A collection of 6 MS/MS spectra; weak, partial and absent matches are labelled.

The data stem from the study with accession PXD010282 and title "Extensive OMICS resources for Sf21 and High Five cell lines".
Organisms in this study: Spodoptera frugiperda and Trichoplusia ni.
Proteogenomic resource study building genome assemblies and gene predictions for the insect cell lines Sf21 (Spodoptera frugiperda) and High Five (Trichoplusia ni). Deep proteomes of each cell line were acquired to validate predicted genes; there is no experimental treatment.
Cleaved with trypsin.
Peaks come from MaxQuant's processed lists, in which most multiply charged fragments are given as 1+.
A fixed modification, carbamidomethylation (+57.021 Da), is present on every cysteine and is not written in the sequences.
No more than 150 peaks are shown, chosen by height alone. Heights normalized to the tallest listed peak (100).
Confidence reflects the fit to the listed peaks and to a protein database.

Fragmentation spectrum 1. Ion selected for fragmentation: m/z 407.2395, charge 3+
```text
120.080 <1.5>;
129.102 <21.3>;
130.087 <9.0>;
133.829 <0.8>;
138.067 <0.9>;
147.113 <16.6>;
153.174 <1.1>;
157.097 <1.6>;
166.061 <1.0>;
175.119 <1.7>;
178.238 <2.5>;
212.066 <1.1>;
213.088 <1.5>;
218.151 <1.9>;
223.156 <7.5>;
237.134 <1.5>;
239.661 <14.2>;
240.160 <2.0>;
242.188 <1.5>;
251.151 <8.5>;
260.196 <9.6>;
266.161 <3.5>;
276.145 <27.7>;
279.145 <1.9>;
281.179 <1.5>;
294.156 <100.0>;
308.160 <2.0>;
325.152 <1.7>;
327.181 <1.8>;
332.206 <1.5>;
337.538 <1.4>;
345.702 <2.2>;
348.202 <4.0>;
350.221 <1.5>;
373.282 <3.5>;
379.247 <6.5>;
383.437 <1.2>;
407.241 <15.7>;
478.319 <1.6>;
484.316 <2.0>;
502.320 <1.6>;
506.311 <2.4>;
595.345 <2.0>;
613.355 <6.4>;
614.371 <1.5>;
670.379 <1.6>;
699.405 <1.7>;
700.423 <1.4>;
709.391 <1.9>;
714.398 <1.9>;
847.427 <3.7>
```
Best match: GVHLVTE(-h2o)EILK 0.70; else GVHLVTEE(-h2o)ILK 0.15
Peaks accounted for for the leading candidate: 129.10 [a2]; 130.09 [y1-NH3]; 147.11 [y1]; 157.10 [b2]; 213.09 [int TE(-h2o)]; 223.16 [int HL-CO]; 237.13 [int VH]; 242.19 [y2-H2O]; 251.15 [int HL]; 260.20 [y2]; 266.16 [a3]; 276.15 [b3-H2O]; 294.16 [b3]; 350.22 [int VHL]; 373.28 [y3]; 407.24 [p^3+]; 484.32 [y4-H2O]; 502.32 [y4]; 506.31 [b5]; 595.35 [y5-H2O]; 613.36 [y5]; 714.40 [y6]; 847.43 [b8]

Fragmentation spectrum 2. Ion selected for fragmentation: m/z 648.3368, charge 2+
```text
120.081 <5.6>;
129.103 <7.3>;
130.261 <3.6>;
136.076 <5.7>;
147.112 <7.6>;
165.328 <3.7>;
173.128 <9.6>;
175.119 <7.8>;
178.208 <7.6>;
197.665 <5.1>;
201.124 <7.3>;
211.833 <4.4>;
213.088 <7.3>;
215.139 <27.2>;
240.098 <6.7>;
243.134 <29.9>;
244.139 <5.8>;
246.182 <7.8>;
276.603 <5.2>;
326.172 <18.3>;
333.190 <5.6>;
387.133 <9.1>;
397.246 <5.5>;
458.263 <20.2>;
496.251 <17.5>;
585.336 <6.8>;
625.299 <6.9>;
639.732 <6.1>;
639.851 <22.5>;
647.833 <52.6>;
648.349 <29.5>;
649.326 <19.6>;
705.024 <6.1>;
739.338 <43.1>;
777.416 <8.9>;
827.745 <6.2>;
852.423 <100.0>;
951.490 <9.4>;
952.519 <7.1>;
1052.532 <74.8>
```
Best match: LETVLNEYASR selected as M+1 0.99
Share of listed intensity explained: 66%
Bond coverage: 8 of 10
Peaks accounted for: 136.08 [Y immonium]; 173.13 [int TV-CO]; 175.12 [y1]; 201.12 [int TV]; 215.14 [a2]; 243.13 [b2]; 244.14 [y2-H2O]; 326.17 [b3-H2O]; 333.19 [y3]; 496.25 [y4]; 625.30 [y5]; 647.83 [p^2+]; 739.34 [y6]; 852.42 [y7]; 951.49 [y8]; 1052.53 [y9]

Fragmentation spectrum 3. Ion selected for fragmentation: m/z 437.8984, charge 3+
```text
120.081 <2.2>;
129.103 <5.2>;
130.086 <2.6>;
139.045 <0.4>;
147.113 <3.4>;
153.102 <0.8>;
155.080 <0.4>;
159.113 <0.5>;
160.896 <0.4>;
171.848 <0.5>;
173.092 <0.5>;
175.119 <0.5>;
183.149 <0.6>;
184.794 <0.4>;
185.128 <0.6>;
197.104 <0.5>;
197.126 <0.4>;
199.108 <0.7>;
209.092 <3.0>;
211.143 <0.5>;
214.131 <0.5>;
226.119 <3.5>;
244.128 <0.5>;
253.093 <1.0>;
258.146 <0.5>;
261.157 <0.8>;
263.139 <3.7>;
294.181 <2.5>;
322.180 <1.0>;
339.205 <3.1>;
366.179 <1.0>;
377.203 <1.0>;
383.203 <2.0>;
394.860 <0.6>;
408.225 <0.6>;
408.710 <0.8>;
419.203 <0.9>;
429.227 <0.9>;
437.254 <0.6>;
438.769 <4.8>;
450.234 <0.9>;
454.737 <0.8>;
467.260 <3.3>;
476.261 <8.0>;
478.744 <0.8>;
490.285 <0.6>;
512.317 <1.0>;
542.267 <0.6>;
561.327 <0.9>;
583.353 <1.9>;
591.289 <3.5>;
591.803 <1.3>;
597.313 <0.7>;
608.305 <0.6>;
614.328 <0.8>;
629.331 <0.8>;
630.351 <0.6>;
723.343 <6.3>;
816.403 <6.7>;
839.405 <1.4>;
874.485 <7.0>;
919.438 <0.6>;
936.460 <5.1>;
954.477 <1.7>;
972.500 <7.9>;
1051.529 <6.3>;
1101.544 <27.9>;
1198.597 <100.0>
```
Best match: LPERPQN(deam)GRPF 0.99
Error: +0.2 ppm
Share of listed intensity explained: 69%
Bond coverage: 7 of 10
Organism: Trichoplusia ni
Peaks accounted for: 120.08 [F immonium]; 183.15 [a2]; 211.14 [b2]; 214.13 [int GR]; 226.12 [int PQ]; 263.14 [y2]; 322.18 [b3-H2O]; 383.20 [int PER]; 476.26 [y4]; 542.27 [y9-H2O^2+]; 591.29 [y5]; 723.34 [int PERPQN(deam)]; 816.40 [y7]; 972.50 [y8]; 1101.54 [y9]; 1198.60 [y10]

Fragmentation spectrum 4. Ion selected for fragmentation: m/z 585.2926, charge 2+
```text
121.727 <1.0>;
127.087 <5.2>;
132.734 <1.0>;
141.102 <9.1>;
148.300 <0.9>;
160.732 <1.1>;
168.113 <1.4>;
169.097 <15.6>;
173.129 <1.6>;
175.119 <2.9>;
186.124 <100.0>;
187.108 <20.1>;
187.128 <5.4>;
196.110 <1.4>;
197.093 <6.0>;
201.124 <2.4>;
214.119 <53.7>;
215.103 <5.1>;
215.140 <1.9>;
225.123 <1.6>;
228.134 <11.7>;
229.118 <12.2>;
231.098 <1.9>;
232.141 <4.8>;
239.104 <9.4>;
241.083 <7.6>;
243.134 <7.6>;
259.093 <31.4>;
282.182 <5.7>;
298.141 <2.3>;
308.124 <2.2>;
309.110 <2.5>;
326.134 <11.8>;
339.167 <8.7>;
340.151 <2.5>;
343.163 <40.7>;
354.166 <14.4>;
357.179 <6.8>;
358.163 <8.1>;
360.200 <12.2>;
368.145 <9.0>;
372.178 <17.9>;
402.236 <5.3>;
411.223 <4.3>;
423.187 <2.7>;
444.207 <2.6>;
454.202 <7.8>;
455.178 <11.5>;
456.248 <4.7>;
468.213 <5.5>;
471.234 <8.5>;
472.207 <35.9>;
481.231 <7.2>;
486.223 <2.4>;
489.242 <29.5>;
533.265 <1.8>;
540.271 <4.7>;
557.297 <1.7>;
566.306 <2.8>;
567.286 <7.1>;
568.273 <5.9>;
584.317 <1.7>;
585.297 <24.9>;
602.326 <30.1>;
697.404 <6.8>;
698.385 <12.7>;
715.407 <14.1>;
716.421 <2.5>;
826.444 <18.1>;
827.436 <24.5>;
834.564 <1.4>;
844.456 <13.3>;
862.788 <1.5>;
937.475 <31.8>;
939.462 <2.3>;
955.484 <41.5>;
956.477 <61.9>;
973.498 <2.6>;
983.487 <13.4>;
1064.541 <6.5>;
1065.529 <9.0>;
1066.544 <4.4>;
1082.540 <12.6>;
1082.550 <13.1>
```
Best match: none found

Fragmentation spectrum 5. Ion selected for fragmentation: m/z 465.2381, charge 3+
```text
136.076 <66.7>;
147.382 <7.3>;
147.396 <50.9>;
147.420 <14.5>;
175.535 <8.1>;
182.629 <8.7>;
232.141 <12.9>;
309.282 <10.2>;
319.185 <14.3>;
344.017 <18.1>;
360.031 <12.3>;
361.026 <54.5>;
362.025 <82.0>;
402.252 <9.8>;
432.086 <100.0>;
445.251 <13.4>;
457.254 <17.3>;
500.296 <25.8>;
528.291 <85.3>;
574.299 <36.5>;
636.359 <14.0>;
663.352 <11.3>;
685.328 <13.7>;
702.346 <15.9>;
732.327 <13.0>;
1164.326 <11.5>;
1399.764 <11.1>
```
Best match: RAASAAYQENVGR selected as M+1 0.99
Share of listed intensity explained: 39%
Bond coverage: 6 of 12
Peaks accounted for: 136.08 [Y immonium]; 232.14 [y2]; 445.25 [y4]; 457.25 [b5]; 500.30 [a6]; 528.29 [b6]; 574.30 [y5]; 685.33 [y6-NH3]; 702.35 [y6]

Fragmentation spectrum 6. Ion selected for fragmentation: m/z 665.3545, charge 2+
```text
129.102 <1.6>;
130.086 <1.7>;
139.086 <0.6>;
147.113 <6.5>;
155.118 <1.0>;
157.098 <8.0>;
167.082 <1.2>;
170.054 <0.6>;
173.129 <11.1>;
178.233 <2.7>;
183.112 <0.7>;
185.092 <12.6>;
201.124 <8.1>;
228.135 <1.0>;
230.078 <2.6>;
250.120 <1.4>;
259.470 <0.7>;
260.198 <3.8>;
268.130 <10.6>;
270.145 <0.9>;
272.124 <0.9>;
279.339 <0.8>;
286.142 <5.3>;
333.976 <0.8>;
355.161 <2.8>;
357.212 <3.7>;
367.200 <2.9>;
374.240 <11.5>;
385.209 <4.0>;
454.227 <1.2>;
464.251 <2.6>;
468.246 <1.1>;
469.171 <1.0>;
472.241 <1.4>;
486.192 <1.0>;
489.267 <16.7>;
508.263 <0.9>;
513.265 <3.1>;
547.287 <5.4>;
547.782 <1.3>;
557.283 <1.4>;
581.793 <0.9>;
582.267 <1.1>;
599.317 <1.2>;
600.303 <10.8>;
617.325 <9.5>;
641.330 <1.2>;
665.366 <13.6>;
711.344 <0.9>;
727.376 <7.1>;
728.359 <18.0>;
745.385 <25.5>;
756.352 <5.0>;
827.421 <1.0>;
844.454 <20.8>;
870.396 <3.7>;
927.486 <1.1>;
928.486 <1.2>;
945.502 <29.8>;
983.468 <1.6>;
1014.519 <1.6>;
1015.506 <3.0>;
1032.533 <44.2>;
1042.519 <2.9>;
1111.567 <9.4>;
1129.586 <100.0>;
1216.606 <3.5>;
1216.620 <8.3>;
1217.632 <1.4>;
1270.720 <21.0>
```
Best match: ISPSTVQQN(deam)NIK 0.98
Error: +0.6 ppm
Share of listed intensity explained: 83%
Bond coverage: 11 of 11
Peaks accounted for: 129.10 [y1-H2O]; 130.09 [y1-NH3]; 147.11 [y1]; 157.10 [int SP-CO]; 167.08 [int SP-H2O]; 173.13 [a2]; 183.11 [b2-H2O]; 185.09 [int SP]; 201.12 [b2]; 228.14 [int VQ]; 230.08 [int N(deam)N]; 260.20 [y2]; 268.13 [int PST-H2O]; 272.12 [int SPS]; 286.14 [int PST]; 357.21 [y3-NH3]; 367.20 [b4-H2O]; 374.24 [y3]; 385.21 [b4]; 464.25 [y8-H2O^2+]; 468.25 [b5-H2O]; 472.24 [y4-NH3]; 486.19 [int QQN(deam)N]; 489.27 [y4]; 513.27 [int PSTVQ]; 600.30 [y5-NH3]; 617.33 [y5]; 641.33 [int PSTVQQ]; 728.36 [y6-NH3]; 745.39 [y6]; 827.42 [y7-NH3]; 844.45 [y7]; 927.49 [y8-H2O]; 928.49 [y8-H2O iso1]; 945.50 [y8]; 1014.52 [y9-H2O]; 1015.51 [y9-NH3]; 1032.53 [y9]; 1111.57 [y10-H2O]; 1129.59 [y10]; 1216.62 [y11]; 1217.63 [y11 iso1]